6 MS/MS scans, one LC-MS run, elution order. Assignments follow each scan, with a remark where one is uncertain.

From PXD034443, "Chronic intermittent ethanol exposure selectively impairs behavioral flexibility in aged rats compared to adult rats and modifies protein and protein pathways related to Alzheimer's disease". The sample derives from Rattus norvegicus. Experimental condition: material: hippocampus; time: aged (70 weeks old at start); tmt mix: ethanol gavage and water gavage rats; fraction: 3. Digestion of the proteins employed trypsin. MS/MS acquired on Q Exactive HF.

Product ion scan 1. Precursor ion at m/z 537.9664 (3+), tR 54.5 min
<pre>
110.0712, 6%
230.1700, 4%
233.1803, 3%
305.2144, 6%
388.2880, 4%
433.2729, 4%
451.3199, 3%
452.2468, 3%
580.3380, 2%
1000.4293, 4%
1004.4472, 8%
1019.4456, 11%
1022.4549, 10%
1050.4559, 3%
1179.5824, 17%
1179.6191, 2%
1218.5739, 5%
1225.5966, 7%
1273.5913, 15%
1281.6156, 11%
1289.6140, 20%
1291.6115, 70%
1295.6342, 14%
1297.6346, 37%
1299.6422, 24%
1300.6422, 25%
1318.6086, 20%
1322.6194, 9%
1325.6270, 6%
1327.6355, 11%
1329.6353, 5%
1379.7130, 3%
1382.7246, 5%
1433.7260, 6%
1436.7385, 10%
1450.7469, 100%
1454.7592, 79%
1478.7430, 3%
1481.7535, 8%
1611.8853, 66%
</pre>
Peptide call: none found

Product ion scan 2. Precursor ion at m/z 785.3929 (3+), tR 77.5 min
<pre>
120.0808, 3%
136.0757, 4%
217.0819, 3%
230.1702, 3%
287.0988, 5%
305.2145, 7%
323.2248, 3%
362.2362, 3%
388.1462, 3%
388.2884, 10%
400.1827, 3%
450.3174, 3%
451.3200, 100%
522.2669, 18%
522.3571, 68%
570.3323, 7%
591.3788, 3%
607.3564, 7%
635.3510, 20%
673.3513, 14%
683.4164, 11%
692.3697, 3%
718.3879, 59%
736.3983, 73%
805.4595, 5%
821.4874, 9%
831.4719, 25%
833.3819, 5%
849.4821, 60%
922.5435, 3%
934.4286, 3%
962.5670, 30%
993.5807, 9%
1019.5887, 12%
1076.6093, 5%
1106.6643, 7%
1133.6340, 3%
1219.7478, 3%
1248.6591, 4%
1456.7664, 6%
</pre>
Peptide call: [TMTpro]-GC[Carbamidomethyl]ITIIGGGDTATC[Carbamidomethyl]C[Trioxidation]AK[TMTpro] (0.90)
PTMs: a TMTpro tag on the N-terminus, carbamidomethylation on C2, carbamidomethylation on C14, trioxidation on C15 and a TMTpro tag on K17
Share of listed intensity explained: 86%
Assignments: 217.0819 is int(DT), 287.0988 is int(GGGD), 305.2145 is tag ion, 362.2362 is b1, 451.3200 is y1, 522.2669 is b2, 522.3571 is y2, 607.3564 is a3, 635.3510 is b3, 673.3513 is y3, 718.3879 is b4-H2O, 736.3983 is b4, 821.4874 is a5, 831.4719 is b5-H2O, 833.3819 is y4, 849.4821 is b5, 934.4286 is y5, 962.5670 is b6, 1019.5887 is b7, 1076.6093 is b8, 1133.6340 is b9, 1248.6591 is b10

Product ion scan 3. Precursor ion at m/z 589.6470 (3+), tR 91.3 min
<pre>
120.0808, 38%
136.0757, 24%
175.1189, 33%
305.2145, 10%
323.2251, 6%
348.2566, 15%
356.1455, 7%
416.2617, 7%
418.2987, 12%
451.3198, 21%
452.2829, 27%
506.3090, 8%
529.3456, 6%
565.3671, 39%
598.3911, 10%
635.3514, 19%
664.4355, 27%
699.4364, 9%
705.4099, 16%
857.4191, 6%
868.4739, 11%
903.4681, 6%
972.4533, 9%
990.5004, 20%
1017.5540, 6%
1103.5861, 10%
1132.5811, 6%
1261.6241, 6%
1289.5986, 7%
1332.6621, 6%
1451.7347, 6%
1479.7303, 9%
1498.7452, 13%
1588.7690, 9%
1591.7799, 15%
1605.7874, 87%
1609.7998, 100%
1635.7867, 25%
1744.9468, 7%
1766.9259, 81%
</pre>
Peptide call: [TMTpro]-LLSYVDDEAFIR, carrying a sodium ion in place of a proton (+21.982 Da) at an undetermined site (0.90)
Assignments: 120.0808 is imm F, 136.0757 is imm Y, 175.1189 is y1, 305.2145 is tag ion, 418.2987 is b1, 506.3090 is y4, 635.3514 is y5, 1017.5540 is b6, 1132.5811 is b7, 1261.6241 is b8, 1332.6621 is b9, 1451.7347 is a10, 1479.7303 is b10, 1766.9259 is parent

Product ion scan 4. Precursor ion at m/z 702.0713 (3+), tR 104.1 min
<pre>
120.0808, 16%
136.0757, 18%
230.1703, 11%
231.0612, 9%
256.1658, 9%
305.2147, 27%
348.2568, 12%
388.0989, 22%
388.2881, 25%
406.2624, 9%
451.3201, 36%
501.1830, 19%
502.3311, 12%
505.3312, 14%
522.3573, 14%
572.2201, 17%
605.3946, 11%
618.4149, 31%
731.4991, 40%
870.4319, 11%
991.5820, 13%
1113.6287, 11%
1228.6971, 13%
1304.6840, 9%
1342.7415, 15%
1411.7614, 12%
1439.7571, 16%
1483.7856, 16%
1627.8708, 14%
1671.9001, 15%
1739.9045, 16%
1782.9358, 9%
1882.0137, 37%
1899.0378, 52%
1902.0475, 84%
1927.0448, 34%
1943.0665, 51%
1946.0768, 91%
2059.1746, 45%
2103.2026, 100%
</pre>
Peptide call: unknown

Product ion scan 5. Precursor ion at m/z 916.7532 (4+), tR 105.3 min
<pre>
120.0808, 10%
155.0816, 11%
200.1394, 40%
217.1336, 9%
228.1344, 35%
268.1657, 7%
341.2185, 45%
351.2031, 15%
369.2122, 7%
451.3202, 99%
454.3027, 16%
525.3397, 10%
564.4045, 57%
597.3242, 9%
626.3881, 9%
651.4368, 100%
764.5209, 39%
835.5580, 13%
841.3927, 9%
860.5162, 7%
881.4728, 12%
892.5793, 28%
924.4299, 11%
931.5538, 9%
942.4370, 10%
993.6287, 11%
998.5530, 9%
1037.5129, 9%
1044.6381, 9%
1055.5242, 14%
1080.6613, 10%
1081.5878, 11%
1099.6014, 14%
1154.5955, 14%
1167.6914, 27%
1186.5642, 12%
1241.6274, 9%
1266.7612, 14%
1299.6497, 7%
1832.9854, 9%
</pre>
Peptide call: NILIATGSEVTPFPGITIDEDTIVSSTGALSLK[TMTpro] (0.99)
PTMs: a TMTpro tag on K33
Share of listed intensity explained: 81%
Protein match: Dihydrolipoyl dehydrogenase, mitochondrial (Dld, Q6P6R2)
Assignments: 120.0808 is imm F, 155.0816 is int(PG), 200.1394 is a2, 228.1344 is b2, 268.1657 is int(PGI), 341.2185 is b3, 369.2122 is int(PGIT), 451.3202 is y1, 454.3027 is b4, 525.3397 is b5, 564.4045 is y2, 597.3242 is int(PGITID), 626.3881 is b6, 651.4368 is y3, 764.5209 is y4, 835.5580 is y5, 881.4728 is b9-H2O, 892.5793 is y6, 993.6287 is y7, 998.5530 is b10, 1080.6613 is y8, 1081.5878 is b11-H2O, 1099.6014 is b11, 1167.6914 is y9, 1266.7612 is y10

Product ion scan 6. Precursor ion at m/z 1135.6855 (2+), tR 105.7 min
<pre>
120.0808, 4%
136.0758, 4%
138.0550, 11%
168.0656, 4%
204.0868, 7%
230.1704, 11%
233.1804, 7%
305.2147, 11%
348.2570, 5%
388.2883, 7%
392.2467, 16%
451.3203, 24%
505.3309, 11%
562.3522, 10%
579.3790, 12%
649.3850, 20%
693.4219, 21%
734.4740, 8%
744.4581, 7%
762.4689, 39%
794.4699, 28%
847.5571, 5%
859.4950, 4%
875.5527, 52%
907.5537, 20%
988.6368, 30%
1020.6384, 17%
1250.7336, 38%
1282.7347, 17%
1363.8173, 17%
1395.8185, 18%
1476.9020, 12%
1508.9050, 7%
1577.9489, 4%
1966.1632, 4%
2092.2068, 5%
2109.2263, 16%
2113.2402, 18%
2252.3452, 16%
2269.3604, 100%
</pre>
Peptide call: [TMTpro]-SLGSLILFDILTNQK[TMTpro] (0.99)
PTMs: a TMTpro tag on the N-terminus and a TMTpro tag on K15
Share of listed intensity explained: 67%
Specificity: one end was not made by the enzyme
Assignments: 120.0808 is imm F, 305.2147 is tag ion, 392.2467 is b1, 451.3203 is y1, 505.3309 is b2, 562.3522 is b3, 579.3790 is y2, 649.3850 is b4, 693.4219 is y3, 734.4740 is a5, 744.4581 is b5-H2O, 762.4689 is b5, 794.4699 is y4, 847.5571 is a6, 875.5527 is b6, 907.5537 is y5, 988.6368 is b7, 1020.6384 is y6, 1250.7336 is b9, 1282.7347 is y8, 1363.8173 is b10, 1395.8185 is y9, 1476.9020 is b11, 1508.9050 is y10, 1577.9489 is b12